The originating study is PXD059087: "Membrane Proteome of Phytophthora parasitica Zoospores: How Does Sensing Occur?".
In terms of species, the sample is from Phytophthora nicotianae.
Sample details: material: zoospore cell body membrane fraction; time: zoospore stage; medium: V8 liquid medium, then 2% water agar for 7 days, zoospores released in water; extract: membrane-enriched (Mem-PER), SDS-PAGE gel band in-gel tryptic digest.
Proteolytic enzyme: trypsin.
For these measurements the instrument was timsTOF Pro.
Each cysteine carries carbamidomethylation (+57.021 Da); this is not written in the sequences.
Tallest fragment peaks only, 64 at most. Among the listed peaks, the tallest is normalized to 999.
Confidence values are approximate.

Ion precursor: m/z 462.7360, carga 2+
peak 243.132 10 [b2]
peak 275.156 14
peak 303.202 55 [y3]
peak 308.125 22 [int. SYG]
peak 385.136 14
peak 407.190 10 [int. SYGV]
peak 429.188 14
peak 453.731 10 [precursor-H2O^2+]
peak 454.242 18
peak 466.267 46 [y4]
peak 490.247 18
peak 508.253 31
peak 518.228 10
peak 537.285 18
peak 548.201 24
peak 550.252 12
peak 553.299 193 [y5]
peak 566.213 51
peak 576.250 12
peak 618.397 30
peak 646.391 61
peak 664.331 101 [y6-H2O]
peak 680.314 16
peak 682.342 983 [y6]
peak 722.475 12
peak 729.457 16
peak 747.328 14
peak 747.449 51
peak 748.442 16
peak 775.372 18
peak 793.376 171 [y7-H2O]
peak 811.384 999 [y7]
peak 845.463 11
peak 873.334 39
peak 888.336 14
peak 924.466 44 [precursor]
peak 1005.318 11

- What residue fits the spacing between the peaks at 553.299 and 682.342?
  Subtraction gives 129.043, which matches the residue mass of glutamate (E) (129.043).

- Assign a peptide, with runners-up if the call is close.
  {"LEESYGVK": "99%"}

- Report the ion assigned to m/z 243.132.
  The peak at m/z 243.132 belongs to b2, i.e. the first 2 residues (LE), charge 1+.

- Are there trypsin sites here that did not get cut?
  None.

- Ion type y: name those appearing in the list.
  y3, y4, y5, y6 and y7.

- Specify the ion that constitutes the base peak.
  The peak at m/z 811.384 is assigned to y7, which represents the last 7 residues (EESYGVK), charge 1+.